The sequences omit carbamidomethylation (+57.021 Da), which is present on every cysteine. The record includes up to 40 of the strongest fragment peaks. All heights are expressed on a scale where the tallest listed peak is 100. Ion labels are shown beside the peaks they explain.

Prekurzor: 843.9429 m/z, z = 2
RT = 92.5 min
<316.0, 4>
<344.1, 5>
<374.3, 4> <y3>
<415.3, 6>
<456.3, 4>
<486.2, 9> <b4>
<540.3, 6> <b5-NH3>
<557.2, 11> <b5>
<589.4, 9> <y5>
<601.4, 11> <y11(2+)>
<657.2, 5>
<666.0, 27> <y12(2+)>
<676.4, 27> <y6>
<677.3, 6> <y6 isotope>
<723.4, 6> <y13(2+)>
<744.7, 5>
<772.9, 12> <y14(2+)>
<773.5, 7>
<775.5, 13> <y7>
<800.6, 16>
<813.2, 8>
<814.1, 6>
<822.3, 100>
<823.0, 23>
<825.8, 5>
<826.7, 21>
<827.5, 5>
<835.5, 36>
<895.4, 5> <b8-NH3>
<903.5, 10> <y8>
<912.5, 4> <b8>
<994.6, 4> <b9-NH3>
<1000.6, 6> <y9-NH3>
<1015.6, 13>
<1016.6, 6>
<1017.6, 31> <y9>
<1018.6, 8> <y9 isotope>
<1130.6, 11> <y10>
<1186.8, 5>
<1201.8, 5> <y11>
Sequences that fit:
  [Carbamyl]-VVDEAINQVSSQRAK, probability 0.85
PTMs: carbamylation on the N-terminus; Elemental formula: C69H119N23O26; Mass error: +0.9 ppm; Bond coverage: 11 of 14; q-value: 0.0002; Protein match: Flagellin (hag, P02968); Position in protein: 220-234; Precursor neutral mass: 1685.871 Da; Stretches of unproven order: S11-Q12, R13-K15

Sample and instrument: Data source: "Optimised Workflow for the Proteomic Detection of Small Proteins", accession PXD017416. Species of origin: Bacillus subtilis subsp. subtilis str. 168. Recorded for this sample: strain: 168 trp+; material: cells; extract: Lys-C digest; method: LTQ Orbitrap Elite, CID. Fragmented by CID. Fragments were measured at unit resolution, so match them within 0.5 m/z.